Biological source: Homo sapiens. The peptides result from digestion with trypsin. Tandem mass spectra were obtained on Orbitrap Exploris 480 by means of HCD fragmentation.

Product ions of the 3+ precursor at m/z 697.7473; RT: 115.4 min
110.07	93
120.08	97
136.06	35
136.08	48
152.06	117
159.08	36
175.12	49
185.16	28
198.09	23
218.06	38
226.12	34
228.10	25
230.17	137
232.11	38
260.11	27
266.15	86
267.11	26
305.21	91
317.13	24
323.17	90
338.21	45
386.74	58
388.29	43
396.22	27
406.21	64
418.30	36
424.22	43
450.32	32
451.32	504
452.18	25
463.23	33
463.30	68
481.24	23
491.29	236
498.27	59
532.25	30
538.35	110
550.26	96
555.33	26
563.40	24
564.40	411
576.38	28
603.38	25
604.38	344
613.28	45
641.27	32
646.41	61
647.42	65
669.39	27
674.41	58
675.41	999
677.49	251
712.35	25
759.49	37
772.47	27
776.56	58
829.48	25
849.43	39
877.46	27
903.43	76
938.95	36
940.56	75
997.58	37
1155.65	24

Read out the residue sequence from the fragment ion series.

At charge 3+, a precursor m/z of 697.7473 gives a neutral mass of 2090.220 Da.

The y series goes from the C-terminus, and its starting value is water plus a proton (19.018):
y1 451.32: +432.30 = K(+304.21)
y2 564.40: +113.08 = L/I
y3 677.49: +113.09 = L/I
y4 776.56: +99.07 = V
Step from the last y ion to MH+: 1314.67 = a gap, not read here

For the b series, read from the N-terminus and start from a proton (1.007):
b1 491.29: +490.28 = W with the terminal +304.21
b2 604.38: +113.09 = L/I
b3 675.41: +71.03 = A
b4 772.47: +97.06 = P
b6 940.56: +168.09 = possibly A + P (order not shown)
b7 997.58: +57.02 = G
b9 1155.65: +158.07 = possibly A + S, or G + T (order not shown)

Between the cleavages of b 1155.65 and y 776.56, by the precursor mass: 160.02 = C(+57.02)

Together the steps give (+304.21)-WLAP<gap 168.09>G<gap 158.07>C(+57.02)VLLK(+304.21), with each open stretch written as its mass. I and L are not distinguished.

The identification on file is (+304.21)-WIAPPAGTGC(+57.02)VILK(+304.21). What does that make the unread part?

PA weighs 168.090, for the gap of 168.09.
TG weighs 158.069, for the gap of 158.07.
The peptide's calculated mass is 2090.221 Da.

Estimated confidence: high, 99%
Peak identities: 451.32 (y1), 564.40 (y2), 677.49 (y3), 776.56 (y4), 491.29 (b1), 604.38 (b2), 675.41 (b3), 772.47 (b4), 940.56 (b6), 997.58 (b7), 1155.65 (b9), 463.30 (a1), 576.38 (a2), 647.42 (a3), 159.08 (int GT), 218.06 (int GC(+57.02)), 226.12 (int PAG), 232.11 (int C(+57.02)V-28), 260.11 (int C(+57.02)V), 266.15 (int APP), 317.13 (int GC(+57.02)V), 323.17 (int PPAG), 424.22 (int PPAGT), 481.24 (int PPAGTG), 305.21 (cleaved tag)